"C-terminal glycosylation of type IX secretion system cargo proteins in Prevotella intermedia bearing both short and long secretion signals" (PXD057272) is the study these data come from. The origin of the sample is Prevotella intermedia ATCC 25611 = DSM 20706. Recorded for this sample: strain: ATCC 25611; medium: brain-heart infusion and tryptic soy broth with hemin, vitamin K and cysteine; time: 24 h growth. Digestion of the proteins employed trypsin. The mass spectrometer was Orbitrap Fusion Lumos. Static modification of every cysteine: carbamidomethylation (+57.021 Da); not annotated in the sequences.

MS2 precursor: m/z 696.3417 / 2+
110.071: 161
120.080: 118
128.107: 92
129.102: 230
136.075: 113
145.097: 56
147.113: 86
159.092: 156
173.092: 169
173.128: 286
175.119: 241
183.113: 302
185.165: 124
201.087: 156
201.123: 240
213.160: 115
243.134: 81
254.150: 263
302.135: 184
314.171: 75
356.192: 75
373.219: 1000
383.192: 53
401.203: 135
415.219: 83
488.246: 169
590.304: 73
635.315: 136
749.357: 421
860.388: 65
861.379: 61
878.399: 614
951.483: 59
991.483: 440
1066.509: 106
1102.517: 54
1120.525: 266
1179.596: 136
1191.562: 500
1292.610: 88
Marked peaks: y1+ 175.12 | y3+ 373.22 | y4+ 488.25 | y5+ 635.32 | y6+ 749.36 | y7+ 878.40 | y8+ 991.48 | y9+ 1120.53 | y10+ 1191.56 | y11+ 1292.61 | b2+ 201.12 | b4+ 401.20 | y3-NH3+ 356.19 | y7-H2O+ 860.39 | y7-NH3+ 861.38 | y9-H2O+ 1102.52 | b2-H2O+ 183.11 | b3-H2O+ 254.15 | b4-H2O+ 383.19 | a2+ 173.13 | TA-CO internal 145.10 | TA internal 173.09 | AE internal 201.09 | EL internal 243.13 | TAE internal 302.14 | AEL internal 314.17 | TAEL internal 415.22 | imm. F 120.08
Putative peptide: VTAELENFDPTR
Reliability: very high
Formula: C60H94N16O22 | Precursor mass error: -2.9 ppm | Explained intensity: 81% | Backbone bonds with an ion: 10 of 11 | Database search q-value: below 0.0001 | Source protein: Isoleucine--tRNA ligase (ileS, A0AAD1BKA8) | Precursor neutral mass: 1390.669 Da